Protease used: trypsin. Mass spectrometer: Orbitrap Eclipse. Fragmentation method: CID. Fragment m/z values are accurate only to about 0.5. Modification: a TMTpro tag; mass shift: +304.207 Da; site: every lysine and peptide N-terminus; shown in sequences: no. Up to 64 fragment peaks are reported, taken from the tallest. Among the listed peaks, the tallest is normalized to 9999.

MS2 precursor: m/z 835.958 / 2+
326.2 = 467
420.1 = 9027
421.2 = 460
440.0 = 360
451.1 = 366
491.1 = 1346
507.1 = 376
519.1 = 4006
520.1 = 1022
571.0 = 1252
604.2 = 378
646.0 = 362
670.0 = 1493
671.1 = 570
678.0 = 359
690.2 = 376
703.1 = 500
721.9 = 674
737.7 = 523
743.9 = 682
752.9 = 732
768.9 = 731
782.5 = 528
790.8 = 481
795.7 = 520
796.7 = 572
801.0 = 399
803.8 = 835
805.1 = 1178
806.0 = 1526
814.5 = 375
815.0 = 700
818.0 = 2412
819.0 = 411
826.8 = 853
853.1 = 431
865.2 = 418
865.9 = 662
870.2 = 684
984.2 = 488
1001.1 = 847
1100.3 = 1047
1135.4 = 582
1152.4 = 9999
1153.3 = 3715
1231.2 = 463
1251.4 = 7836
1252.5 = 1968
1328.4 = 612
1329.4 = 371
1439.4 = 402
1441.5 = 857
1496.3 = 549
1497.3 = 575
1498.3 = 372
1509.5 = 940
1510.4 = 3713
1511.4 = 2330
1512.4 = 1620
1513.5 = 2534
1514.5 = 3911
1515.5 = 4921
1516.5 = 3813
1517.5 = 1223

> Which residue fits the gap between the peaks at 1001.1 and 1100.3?
Here the gap is 99.2, a match for valine (V) with its residue mass of 99.1.

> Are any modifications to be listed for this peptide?
No, there is none to report.

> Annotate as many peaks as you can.
420.1 -> b1 | 421.2 -> b1 isotope | 440.0 -> y4-NH3 | 491.1 -> a2 | 519.1 -> b2 | 520.1 -> b2 isotope | 571.0 -> y6 | 670.0 -> y7 | 671.1 -> y7 isotope | 801.0 -> b5 | 826.8 -> p-H2O++ | 853.1 -> y9-NH3 | 870.2 -> y9 | 1001.1 -> b7 | 1100.3 -> b8 | 1135.4 -> y12-NH3 | 1152.4 -> y12 | 1153.3 -> y12 isotope | 1251.4 -> y13 | 1252.5 -> y13 isotope | 1328.4 -> b11 | 1329.4 -> b11 isotope

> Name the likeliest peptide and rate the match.
DVPANTVVGGNPAR, near certain, 99%

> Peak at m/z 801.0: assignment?
m/z 801.0: b5, the first 5 residues (DVPAN), charge 1+.

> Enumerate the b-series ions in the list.
b1, b2, b5, b7, b8 and b11.